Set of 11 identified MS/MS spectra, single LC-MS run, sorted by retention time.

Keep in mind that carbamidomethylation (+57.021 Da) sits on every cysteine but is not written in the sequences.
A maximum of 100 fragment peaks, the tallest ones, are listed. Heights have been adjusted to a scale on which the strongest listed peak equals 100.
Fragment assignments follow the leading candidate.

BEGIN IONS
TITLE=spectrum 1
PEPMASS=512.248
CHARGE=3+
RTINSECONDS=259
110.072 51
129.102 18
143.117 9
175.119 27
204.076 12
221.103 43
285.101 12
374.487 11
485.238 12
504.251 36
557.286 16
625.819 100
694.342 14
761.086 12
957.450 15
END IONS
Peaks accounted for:
y(1) +R: 175.119
y(5): 504.251
y(10) 2+: 557.286
y(11) 2+ +H: 625.819
y(12) 2+ +H: 694.342
b(2) +M(+15.99)H: 285.101
b(2)-CH4SO: 221.103
Imm-H: 110.072
ID: M(+15.99)HHRPNELSGGQR
P(correct): 0.90
Calculated mass: 1533.7219 Da; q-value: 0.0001; Species: Myxococcus xanthus; Measured neutral mass: 1533.722 Da

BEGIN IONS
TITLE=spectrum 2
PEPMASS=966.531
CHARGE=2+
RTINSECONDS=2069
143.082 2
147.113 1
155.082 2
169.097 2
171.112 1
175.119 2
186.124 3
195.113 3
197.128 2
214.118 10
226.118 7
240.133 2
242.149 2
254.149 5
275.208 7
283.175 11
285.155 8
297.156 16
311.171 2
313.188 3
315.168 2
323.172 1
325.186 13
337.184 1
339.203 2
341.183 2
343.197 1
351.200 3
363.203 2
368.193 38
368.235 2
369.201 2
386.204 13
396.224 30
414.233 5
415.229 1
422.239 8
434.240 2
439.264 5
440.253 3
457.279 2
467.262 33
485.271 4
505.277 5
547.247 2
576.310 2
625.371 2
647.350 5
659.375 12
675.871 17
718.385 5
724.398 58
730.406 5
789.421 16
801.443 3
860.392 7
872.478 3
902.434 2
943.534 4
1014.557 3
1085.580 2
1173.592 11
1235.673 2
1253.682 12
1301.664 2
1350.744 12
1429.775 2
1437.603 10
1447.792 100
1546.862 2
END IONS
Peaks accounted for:
y(1) +K: 147.113
y(2) +K: 275.208
y(6): 659.375
y(7) +A: 730.406
y(8) +A: 801.443
y(9) +A: 872.478
y(11) +AA: 1014.557
y(12) +A: 1085.580
y(14) +PA: 1253.682
y(15) +P: 1350.744
y(15) 2+: 675.871
y(16) +P: 1447.792
y(16) 2+: 724.398
y(17) +V: 1546.862
b(2) +AA: 143.082
b(3) +A: 214.118
b(4) +A: 285.155
b(5) +T: 386.204
b(6) +V: 485.271
y(14)-H2O: 1235.673
y(16)-H2O: 1429.775
b(5)-H2O: 368.193
b(6)-H2O: 467.262
a(3): 186.124
a(6): 457.279
int PA: 169.097
int PP: 195.113
int VP: 197.128
int PAA: 240.133
int PAAA: 311.171
int AAAT: 315.168
int PPAA: 337.184
int APAT: 341.183
int AATV: 343.197
int PPPA: 363.203
int PPPAA: 434.240
int PPPAAA: 505.277
ID: AAAATVPPPAAAAAAAPATDKK
P(correct): 0.99
Calculated mass: 1931.0476 Da; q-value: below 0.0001; Species: Myxococcus xanthus; Measured neutral mass: 1931.047 Da

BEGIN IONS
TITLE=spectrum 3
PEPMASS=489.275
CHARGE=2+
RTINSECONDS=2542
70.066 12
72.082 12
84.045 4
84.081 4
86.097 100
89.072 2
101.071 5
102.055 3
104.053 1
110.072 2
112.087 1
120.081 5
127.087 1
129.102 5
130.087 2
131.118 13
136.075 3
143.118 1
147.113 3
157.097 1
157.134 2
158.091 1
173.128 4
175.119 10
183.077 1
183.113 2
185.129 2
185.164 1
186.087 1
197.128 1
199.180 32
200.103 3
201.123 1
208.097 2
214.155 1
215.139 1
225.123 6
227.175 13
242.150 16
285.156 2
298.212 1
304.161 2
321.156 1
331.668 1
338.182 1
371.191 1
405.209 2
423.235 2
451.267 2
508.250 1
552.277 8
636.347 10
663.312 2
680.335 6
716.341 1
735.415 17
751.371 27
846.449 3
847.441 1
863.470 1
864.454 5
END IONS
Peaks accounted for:
y(1) +R: 175.119
y(2) +E: 304.161
y(3) +T: 405.209
y(4) +F: 552.277
y(5) +Q: 680.335
y(6) +A: 751.371
y(7) +L: 864.454
b(2) +LL: 227.175
b(3) +A: 298.212
y(1)-NH3: 158.091
y(5)-NH3: 663.312
y(5)-H2O 2+: 331.668
y(7)-H2O: 846.449
a(2): 199.180
int LA-CO: 157.134
int LA: 185.129
int AQ: 200.103
Imm-E-H2O: 84.045
Imm-L/I: 86.097
Imm-Q: 101.071
Imm-E: 102.055
Imm-R-NH3: 112.087
Imm-F: 120.081
ID: LLAQFTER
P(correct): 0.99
Calculated mass: 976.5342 Da; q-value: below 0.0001; Species: Myxococcus xanthus; Measured neutral mass: 976.535 Da
Probable co-eluting peptide: LQVGQLYR, 2+, precursor 488.78. Ions: b(2) 242.150, y(2) 338.182, y(3) 451.267, y(5) 636.347, y(6) 735.415, y(7) 863.470

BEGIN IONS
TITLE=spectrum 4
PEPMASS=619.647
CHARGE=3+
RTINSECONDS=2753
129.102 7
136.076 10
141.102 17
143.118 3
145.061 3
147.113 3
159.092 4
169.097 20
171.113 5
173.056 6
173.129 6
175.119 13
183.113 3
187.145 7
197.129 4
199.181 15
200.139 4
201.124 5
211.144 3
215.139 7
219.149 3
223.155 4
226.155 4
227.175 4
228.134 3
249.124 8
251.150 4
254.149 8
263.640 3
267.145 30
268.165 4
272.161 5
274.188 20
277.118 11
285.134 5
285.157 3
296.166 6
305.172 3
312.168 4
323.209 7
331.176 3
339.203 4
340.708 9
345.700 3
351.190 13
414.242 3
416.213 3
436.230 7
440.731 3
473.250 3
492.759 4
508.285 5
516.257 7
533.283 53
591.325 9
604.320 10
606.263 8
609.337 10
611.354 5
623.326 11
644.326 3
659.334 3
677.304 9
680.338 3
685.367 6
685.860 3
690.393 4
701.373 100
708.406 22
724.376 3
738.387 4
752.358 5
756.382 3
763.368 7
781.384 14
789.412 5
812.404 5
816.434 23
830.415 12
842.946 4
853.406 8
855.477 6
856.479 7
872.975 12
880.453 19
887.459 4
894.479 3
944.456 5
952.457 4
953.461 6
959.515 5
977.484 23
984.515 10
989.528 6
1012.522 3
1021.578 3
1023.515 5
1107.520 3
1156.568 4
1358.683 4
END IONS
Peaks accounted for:
y(1) +R: 175.119
y(4) +GGF: 436.230
y(5) +P: 533.283
y(5) 2+: 267.145
y(6) +A: 604.320
y(7) +P: 701.373
y(7) 2+: 351.190
y(8) +E: 830.415
y(9) +F: 977.484
y(16) 2+: 842.946
b(2) +GD: 173.056
b(7): 680.338
b(8) +T: 781.384
b(9) +V: 880.453
b(9) 2+: 440.731
b(11) +FE: 1156.568
y(5)-NH3: 516.257
y(8)-H2O: 812.404
y(12)-H2O 2+: 644.326
b(8)-H2O: 763.368
a(2): 145.061
int PA-CO: 141.102
int PA: 169.097
int TV-CO: 173.129
int TV-H2O: 183.113
int TV: 201.124
int PK: 226.155
int FE-CO: 249.124
int FE: 277.118
int PPK: 323.209
int PPKGQ: 508.285
int PPKGQT: 609.337
int PKGQTV: 611.354
ID: GDPPKGQTVFEPAPGGFR
P(correct): 0.99
Calculated mass: 1855.9217 Da; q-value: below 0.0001; Species: Myxococcus xanthus; Measured neutral mass: 1855.919 Da
Probable co-eluting peptide: ILGALRPAGDGLTPHDVR, 3+, precursor 620.01. Ions: b(2) 227.175, y(2) 274.188, y(5) 623.326, y(6) 724.376, y(8) 894.479, b(11) 1021.578

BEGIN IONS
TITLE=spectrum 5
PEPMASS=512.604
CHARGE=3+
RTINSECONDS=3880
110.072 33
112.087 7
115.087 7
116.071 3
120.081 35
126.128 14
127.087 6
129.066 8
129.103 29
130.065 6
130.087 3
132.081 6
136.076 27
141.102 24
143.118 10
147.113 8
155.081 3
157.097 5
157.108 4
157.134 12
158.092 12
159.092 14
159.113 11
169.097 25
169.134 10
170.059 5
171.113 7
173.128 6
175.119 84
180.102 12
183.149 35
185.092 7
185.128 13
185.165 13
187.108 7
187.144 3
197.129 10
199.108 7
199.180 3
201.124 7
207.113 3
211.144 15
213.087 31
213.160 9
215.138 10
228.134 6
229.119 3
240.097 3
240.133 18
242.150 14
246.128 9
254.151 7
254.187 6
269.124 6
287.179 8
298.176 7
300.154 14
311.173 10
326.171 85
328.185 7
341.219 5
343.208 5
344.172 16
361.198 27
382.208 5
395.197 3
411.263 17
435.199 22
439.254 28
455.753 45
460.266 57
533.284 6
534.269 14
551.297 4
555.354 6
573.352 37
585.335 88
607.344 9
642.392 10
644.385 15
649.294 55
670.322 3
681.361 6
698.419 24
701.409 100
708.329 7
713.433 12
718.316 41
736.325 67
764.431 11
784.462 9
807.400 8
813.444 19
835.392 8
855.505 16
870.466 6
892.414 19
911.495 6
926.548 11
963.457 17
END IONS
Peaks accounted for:
y(1) +R: 175.119
y(2) +W: 361.198
y(3) +V: 460.266
y(4) +I: 573.352
y(4) 2+: 287.179
y(5) +A: 644.385
y(6) +G: 701.409
b(3) +RYD: 435.199
b(4) +V: 534.269
b(5) +D: 649.294
b(6) +S: 736.325
b(7) +V: 835.392
b(8) +G: 892.414
b(9) +A: 963.457
y(1)-H2O: 157.108
y(1)-NH3: 158.092
y(2)-NH3: 344.172
b(6)-H2O: 718.316
a(6): 708.329
a(7): 807.400
int VGA: 228.134
int GAI: 242.150
int VGAI: 341.219
Imm-R-NH3: 112.087
Imm-Y: 136.076
Imm-W: 159.092
ID: RYDVDSVGAIVWR
P(correct): 0.99
Calculated mass: 1534.7892 Da; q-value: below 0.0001; Species: Myxococcus xanthus; Measured neutral mass: 1534.790 Da

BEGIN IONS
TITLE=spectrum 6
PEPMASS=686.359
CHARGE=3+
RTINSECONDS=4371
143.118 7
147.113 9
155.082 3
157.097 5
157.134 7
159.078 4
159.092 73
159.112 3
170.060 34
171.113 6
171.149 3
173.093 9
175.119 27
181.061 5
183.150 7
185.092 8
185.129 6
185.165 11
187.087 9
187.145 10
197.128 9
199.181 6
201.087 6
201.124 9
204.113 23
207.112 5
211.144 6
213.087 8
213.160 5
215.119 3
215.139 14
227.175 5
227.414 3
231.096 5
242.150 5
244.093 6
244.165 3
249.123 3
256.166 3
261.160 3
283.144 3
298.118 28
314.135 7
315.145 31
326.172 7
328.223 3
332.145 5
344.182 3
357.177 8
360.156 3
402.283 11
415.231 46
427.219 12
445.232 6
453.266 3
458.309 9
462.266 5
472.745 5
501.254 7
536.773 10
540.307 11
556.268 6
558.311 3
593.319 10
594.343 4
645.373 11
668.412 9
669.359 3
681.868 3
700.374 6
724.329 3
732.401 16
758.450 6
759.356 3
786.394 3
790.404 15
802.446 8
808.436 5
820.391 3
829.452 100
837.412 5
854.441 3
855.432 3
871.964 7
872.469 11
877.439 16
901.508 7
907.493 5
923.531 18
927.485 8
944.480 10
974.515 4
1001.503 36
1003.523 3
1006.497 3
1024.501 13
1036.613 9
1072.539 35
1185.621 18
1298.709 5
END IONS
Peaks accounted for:
y(1) +R: 175.119
y(3) +KV: 402.283
y(6) +GAD: 645.373
y(7) +S: 732.401
y(8) +P: 829.452
y(8) 2+: 415.231
y(9) +D: 944.480
y(9) 2+: 472.745
y(10) +G: 1001.503
y(10) 2+: 501.254
y(11) +A: 1072.539
y(11) 2+: 536.773
y(12) +L: 1185.621
y(12) 2+: 593.319
y(13) +L: 1298.709
y(14) 2+ +T: 700.374
y(17) 2+ +LTE: 871.964
b(2) +WQ: 315.145
y(18)-NH3 2+: 927.485
b(2)-NH3: 298.118
b(7)-H2O: 854.441
b(7)-NH3: 855.432
int PS-CO: 157.097
int LA-CO: 157.134
int PS: 185.092
int LA: 185.129
int LT-CO: 187.145
int LT-H2O: 197.128
int LL-CO: 199.181
int DP: 213.087
int LT: 215.139
int LL: 227.175
int TE: 231.096
int QL: 242.150
int AGD: 244.093
int TET-H2O: 314.135
int LTE-H2O: 326.172
int TLL: 328.223
int TET: 332.145
int LTE: 344.182
int LAGD: 357.177
int LTET: 445.232
Imm-W: 159.092
y(17) 2+ 13C: 872.469
ID: WQLTETLLAGDPSGADKVR
P(correct): 0.99
Calculated mass: 2056.0589 Da; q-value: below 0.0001; Species: Myxococcus xanthus; Measured neutral mass: 2056.055 Da

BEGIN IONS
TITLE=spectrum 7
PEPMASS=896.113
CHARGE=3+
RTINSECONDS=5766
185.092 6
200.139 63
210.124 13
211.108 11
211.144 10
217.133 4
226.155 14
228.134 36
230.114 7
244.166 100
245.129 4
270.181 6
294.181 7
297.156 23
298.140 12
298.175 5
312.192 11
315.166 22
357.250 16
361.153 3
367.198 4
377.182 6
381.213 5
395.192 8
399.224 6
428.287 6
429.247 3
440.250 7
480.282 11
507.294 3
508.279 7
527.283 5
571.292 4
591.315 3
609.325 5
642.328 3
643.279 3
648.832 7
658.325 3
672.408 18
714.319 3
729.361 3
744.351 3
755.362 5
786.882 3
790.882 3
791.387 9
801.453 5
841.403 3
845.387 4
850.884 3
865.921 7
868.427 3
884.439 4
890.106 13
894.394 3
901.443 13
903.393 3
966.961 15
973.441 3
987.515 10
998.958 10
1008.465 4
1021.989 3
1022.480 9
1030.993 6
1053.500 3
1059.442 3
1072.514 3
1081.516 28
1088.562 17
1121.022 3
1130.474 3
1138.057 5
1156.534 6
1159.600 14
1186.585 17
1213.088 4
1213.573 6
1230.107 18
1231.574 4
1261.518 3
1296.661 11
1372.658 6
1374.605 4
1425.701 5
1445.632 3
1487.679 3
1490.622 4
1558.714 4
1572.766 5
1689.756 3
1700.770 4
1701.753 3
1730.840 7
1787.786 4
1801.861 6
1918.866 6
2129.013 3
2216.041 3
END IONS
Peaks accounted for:
y(2) +PK: 244.166
y(3) +L: 357.250
y(4) +A: 428.287
y(6) +PF: 672.408
y(7) +E: 801.453
y(9) +GE: 987.515
y(10) +T: 1088.562
y(11) +A: 1159.600
y(12) +H: 1296.661
y(12) 2+: 648.832
y(13) +E: 1425.701
y(14) +F: 1572.766
y(14) 2+: 786.882
y(16) +GT: 1730.840
y(16) 2+: 865.921
y(17) +A: 1801.861
y(17) 2+: 901.443
y(18) 2+ +M: 966.961
y(19) 2+ +Q: 1030.993
y(20) 2+ +T: 1081.516
y(21) 2+ +I: 1138.057
y(22) 2+ +P: 1186.585
y(22) 3+: 791.387
y(23) 2+ +S: 1230.107
b(2) +QV: 228.134
b(3) +S: 315.166
y(2)-H2O: 226.155
y(11)-H2O 2+: 571.292
y(19)-H2O 2+: 1021.989
y(19)-NH3 2+: 1022.480
y(20)-H2O 2+: 1072.514
b(2)-H2O: 210.124
b(2)-NH3: 211.108
b(3)-H2O: 297.156
b(3)-NH3: 298.140
b(4)-NH3: 395.192
b(5)-H2O: 507.294
b(5)-NH3: 508.279
b(6)-NH3: 609.325
b(8)-NH3: 868.427
b(13)-H2O: 1372.658
b(14)-H2O 2+: 755.362
b(15)-H2O 2+: 790.882
b(16)-H2O 2+: 841.403
b(19)-H2O 2+: 998.958
b(21)-H2O 2+: 1121.022
b(22)-H2O 2+: 1156.534
b(23)-H2O 2+: 1213.088
b(23)-NH3 2+: 1213.573
a(2): 200.139
parent-H2O 3+: 890.106
int SP: 185.092
int PI: 211.144
int PF-CO: 217.133
int TQ: 230.114
int PF: 245.129
int PIT-H2O: 294.181
int SPI: 298.175
int PIT: 312.192
int TQM: 361.153
int AGTF: 377.182
int SPIT: 399.224
int PFAL: 429.247
int PITQ: 440.250
int PITQMA: 642.328
ID: QVSPITQMAGTFEHATGEEPFALPK
P(correct): 0.99
Calculated mass: 2685.3109 Da; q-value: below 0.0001; Species: Myxococcus xanthus; Measured neutral mass: 2685.317 Da

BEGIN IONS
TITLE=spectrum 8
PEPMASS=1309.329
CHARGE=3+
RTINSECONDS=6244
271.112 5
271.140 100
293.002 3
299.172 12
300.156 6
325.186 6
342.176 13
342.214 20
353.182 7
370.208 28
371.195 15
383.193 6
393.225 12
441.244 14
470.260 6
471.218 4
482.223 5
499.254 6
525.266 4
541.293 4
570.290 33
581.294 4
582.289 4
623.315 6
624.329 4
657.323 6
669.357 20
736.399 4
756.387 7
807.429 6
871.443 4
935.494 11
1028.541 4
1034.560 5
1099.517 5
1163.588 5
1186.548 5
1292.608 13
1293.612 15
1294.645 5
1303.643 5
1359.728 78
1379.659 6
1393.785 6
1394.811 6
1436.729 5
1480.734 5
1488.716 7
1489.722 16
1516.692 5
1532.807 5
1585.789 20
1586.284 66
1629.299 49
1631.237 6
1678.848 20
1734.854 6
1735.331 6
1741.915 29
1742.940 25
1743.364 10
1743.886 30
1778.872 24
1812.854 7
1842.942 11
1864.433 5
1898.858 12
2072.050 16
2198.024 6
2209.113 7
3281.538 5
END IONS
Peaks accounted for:
y(3) +AFR: 393.225
y(5) +TE: 623.315
y(6) +L: 736.399
y(7) +A: 807.429
y(8) +Q: 935.494
y(9) +V: 1034.560
y(10) +E: 1163.588
y(12) +PV: 1359.728
y(16): 1741.915
y(17) +T: 1842.942
y(20) +GTA: 2072.050
y(21) +H: 2209.113
y(30) 2+: 1585.789
y(31) 2+ +S: 1629.299
y(32) 2+ +V: 1678.848
y(33) 2+ +E: 1743.364
y(34) 2+ +A: 1778.872
b(3) +AQA: 271.140
b(4) +V: 370.208
b(5) +A: 441.244
b(6) +E: 570.290
b(7) +V: 669.357
b(8) +S: 756.387
y(33)-NH3 2+: 1734.854
b(4)-NH3: 353.182
a(4): 342.214
parent-NH3 3+: 1303.643
int QAV: 299.172
int VAE: 300.156
int AVAE: 371.195
int PLGD: 383.193
y(30) 2+ 13C: 1586.284
ID: AQAVAEVSPDSISYVEAHGTATPLGDPVEVQALTEAFR
P(correct): 0.90
Calculated mass: 3924.9381 Da; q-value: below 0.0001; Species: Myxococcus xanthus; Measured neutral mass: 3924.965 Da

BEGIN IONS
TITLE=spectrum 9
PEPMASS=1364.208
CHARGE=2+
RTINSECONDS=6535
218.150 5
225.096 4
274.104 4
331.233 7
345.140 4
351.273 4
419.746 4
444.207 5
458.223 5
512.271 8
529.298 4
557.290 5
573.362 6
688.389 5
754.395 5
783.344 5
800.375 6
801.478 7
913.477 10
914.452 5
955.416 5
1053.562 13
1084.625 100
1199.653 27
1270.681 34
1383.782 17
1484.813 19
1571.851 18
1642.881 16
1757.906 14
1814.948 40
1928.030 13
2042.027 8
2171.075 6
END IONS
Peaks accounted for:
y(2) +AK: 218.150
y(3) +L: 331.233
y(5) +EL: 573.362
y(6) +D: 688.389
y(7) +L: 801.478
y(10) +PSV: 1084.625
y(11) +D: 1199.653
y(12) +A: 1270.681
y(13) +L: 1383.782
y(14) +T: 1484.813
y(15) +S: 1571.851
y(16) +A: 1642.881
y(17) +D: 1757.906
y(18) +G: 1814.948
y(19) +L: 1928.030
y(20) +N: 2042.027
y(21) +E: 2171.075
b(5): 458.223
b(6) +V: 557.290
b(8) +EN: 800.375
b(9) +L: 913.477
b(8)-NH3: 783.344
a(6): 529.298
int SGE: 274.104
int ASGE: 345.140
int PSVLD: 512.271
ID: IASGEVENLGDASTLADPSVLDELLAK
P(correct): 0.90
Calculated mass: 2726.3862 Da; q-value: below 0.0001; Species: Myxococcus xanthus; Measured neutral mass: 2726.401 Da

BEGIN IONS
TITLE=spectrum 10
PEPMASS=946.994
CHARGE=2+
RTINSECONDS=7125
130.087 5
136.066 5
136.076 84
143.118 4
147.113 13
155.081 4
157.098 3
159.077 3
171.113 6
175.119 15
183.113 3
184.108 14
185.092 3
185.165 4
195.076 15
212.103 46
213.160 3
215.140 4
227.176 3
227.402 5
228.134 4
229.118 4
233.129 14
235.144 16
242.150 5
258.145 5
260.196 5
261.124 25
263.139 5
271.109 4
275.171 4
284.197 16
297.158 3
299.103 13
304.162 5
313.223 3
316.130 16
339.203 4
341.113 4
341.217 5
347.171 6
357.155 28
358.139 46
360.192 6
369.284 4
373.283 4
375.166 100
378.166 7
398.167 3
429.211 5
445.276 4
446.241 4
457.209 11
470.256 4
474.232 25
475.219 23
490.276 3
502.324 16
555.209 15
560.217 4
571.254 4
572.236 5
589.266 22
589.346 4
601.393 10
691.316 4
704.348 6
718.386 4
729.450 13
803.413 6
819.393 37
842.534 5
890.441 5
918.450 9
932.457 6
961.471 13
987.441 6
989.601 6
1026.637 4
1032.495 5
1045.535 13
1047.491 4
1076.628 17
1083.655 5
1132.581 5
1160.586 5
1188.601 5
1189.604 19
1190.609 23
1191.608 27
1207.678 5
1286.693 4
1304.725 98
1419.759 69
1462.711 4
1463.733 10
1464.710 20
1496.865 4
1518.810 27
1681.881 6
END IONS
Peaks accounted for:
y(1) +K: 147.113
y(2) +L: 260.196
y(3) +L: 373.283
y(4) +E: 502.324
y(5) +V: 601.393
y(6) +Q: 729.450
y(7) +L: 842.534
y(8) +F: 989.601
y(9) +S: 1076.628
y(10) +M: 1207.678
y(11) +P: 1304.725
y(12) +D: 1419.759
y(13) +V: 1518.810
y(14) +Y: 1681.881
b(2) +NP: 212.103
b(3) +Y: 375.166
b(4) +V: 474.232
b(5) +D: 589.266
y(1)-NH3: 130.087
b(2)-NH3: 195.076
b(3)-H2O: 357.155
b(3)-NH3: 358.139
b(4)-NH3: 457.209
b(5)-H2O: 571.254
b(5)-NH3: 572.236
a(2): 184.108
a(3): 347.171
a(4): 446.241
int LL: 227.176
int QV: 228.134
int VE: 229.118
int PY-CO: 233.129
int YV-CO: 235.144
int LQ: 242.150
int PY: 261.124
int YV: 263.139
int PMS: 316.130
int LQV: 341.217
int PYV: 360.192
int YVD: 378.166
int PYVD: 475.219
int PMSFLQ: 704.348
Imm-Y: 136.076
ID: NPYVDPMSFLQVELLK
P(correct): 0.99
Calculated mass: 1891.9754 Da; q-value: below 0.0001; Species: Myxococcus xanthus; Measured neutral mass: 1891.973 Da
Probable co-eluting peptide: IGLIGGGQIGGNLALLAVQK, 2+, precursor 946.57. Ions: b(2) 171.113, y(2) 275.171, b(3) 284.197, y(4) 445.276, y(10) 1026.637, y(11) 1083.655

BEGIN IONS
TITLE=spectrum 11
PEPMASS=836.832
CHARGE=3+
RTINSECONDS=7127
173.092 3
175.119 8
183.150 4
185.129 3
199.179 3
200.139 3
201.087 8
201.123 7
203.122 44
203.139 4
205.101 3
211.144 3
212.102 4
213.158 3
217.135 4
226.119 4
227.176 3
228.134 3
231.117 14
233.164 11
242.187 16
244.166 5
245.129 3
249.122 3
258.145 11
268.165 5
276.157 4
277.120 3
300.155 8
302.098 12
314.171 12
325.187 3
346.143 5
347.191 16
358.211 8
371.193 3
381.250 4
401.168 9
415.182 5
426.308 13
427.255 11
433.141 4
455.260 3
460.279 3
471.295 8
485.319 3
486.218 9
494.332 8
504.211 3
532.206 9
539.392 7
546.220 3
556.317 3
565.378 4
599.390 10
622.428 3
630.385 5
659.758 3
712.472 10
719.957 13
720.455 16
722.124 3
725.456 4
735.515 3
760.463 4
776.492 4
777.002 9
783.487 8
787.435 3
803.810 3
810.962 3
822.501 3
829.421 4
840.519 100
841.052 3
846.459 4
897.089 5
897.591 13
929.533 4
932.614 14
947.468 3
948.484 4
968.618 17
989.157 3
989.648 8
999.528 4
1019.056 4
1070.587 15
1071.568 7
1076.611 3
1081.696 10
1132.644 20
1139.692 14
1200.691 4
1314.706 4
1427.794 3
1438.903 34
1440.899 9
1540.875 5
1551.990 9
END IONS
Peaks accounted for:
y(2) +EK: 276.157
y(3) +A: 347.191
y(4) +I: 460.279
y(6) +GL: 630.385
y(8) +PL: 840.519
y(9) +K: 968.618
y(10) +L: 1081.696
y(13) +PFL: 1438.903
y(13) 2+: 719.957
y(14) +L: 1551.990
y(14) 2+: 776.492
y(16) 2+ +LK: 897.089
y(17) 2+ +A: 932.614
y(18) 2+ +I: 989.157
y(21) 2+ +DGE: 1139.692
y(22) 3+ +M: 803.810
b(2) +VM: 231.117
b(3) +D: 346.143
b(5) +GE: 532.206
b(8) +IAL: 829.421
b(10) +KL: 1070.587
b(12) +PF: 1314.706
b(13) +L: 1427.794
b(14) +L: 1540.875
y(2)-H2O: 258.145
y(7)-H2O: 725.456
y(8)-H2O: 822.501
a(2): 203.122
a(5): 504.211
int AE-CO: 173.092
int LP-CO: 183.150
int IA: 185.129
int LL-CO: 199.179
int AE: 201.087
int LP: 211.144
int PF-CO: 217.135
int LL: 227.176
int LK: 242.187
int PF: 245.129
int PLG: 268.165
int GEI: 300.155
int DGE: 302.098
int EIA: 314.171
int LPF: 358.211
int GEIA: 371.193
int PLGL: 381.250
int DGEI: 415.182
int IALK: 426.308
int EIAL: 427.255
int MDGE: 433.141
int LPFL: 471.295
int PLGLI: 494.332
int PFLLK: 599.390
y(13) 2+ 13C: 720.455
ID: VMDGEIALKLPFLLKPLGLIAEK
P(correct): 0.99
Calculated mass: 2507.4801 Da; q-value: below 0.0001; Species: Myxococcus xanthus; Measured neutral mass: 2507.474 Da

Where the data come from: In terms of species, the sample is from Myxococcus xanthus DK 1622. The sample: strain: DK1622 derivative. Protein cleavage by trypsin. Run on Q Exactive.